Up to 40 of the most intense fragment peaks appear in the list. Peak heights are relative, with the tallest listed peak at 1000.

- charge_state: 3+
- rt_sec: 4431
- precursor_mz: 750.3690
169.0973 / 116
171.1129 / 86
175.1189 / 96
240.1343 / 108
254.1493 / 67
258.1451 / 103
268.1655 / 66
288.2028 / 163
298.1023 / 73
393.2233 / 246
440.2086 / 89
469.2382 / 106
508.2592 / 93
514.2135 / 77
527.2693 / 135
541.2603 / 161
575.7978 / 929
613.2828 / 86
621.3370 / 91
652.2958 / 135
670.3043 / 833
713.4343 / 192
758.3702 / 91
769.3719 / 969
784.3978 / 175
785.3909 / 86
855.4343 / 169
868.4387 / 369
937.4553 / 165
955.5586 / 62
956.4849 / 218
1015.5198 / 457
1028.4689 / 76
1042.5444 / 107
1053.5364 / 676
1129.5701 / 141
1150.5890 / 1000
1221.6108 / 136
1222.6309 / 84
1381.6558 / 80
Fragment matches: y1 +R = 175.1189; y3 +FA = 393.2233; y5 +ID = 621.3370; y6 +Y = 784.3978; y7 +A = 855.4343; y8 +T = 956.4849; y9 +P = 1053.5364; y9^2 = 527.2693; y10 +P = 1150.5890; y10^2 = 575.7978; y12 +C[Carbamidomethyl]A = 1381.6558; b2 +[Carbamidomethyl]-VP = 254.1493; b4 +AD = 440.2086; b5 +T = 541.2603; b6 +E = 670.3043; b7 +V = 769.3719; b8 +V = 868.4387; b9 +C[Carbamidomethyl] = 1028.4689; b6-18 = 652.2958; internal PA = 169.0973; internal PADTE = 514.2135; internal PADTEV = 613.2828
Best match: [Carbamidomethyl]-VPADTEVVC[Carbamidomethyl]APPTAYIDFAR [favoured]

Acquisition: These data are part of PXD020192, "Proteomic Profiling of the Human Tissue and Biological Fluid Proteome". The sample derives from Homo sapiens. Sample details: material: medulla oblongata; clinical group: normal. Cleavage enzyme: trypsin. MS2 spectra: HCD, acquired on Q Exactive HF.